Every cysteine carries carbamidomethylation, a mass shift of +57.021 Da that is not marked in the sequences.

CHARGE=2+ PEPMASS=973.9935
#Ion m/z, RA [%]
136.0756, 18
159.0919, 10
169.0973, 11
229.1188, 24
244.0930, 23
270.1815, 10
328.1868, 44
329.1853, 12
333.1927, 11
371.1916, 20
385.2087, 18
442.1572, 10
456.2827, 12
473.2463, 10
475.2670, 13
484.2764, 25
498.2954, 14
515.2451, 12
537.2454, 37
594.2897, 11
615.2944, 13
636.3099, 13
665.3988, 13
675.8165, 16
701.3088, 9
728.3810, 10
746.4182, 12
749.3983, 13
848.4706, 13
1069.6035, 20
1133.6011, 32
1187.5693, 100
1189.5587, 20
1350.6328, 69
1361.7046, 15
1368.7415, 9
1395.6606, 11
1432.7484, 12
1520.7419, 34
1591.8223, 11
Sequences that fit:
1. DAGLSAADIGEVVLVGGM(ox)TR (high)
PTMs: oxidation on M18
Molecular formula: C81H139N23O30S
Precursor error: -2.8 ppm
Matched intensity: 39%
Bond coverage: 9 of 19
Protein match: Chaperone protein DnaK (dnaK, A0ABX6EHL0)
Position in protein: 321-340
Measured neutral mass: 1945.972 Da
Order taken from the database: D1-G3, L4-A6, G10-V12, G16-R20
Peaks accounted for:
* 244.0930 = b3
* 270.1815 = LVG internal
* 328.1868 = EVV internal
* 371.1916 = AADI internal
* 385.2087 = GEVV internal
* 473.2463 = y5-64
* 515.2451 = b6
* 537.2454 = y5
* 636.3099 = y6
* 701.3088 = b8
* 749.3983 = y7
* 848.4706 = y8
* 1069.6035 = y11-64
* 1133.6011 = y11
* 1361.7046 = y13
* 1368.7415 = y14-64
* 1432.7484 = y14

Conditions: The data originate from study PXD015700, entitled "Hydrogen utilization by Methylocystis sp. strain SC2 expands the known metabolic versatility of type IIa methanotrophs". The sample derives from Methylocystis hydrogenophila. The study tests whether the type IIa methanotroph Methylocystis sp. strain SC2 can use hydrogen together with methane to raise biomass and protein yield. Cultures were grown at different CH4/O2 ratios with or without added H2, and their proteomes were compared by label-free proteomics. Sample details: strain: SC2; material: cells. Proteins were proteolysed with trypsin. The measurements were made on Q Exactive.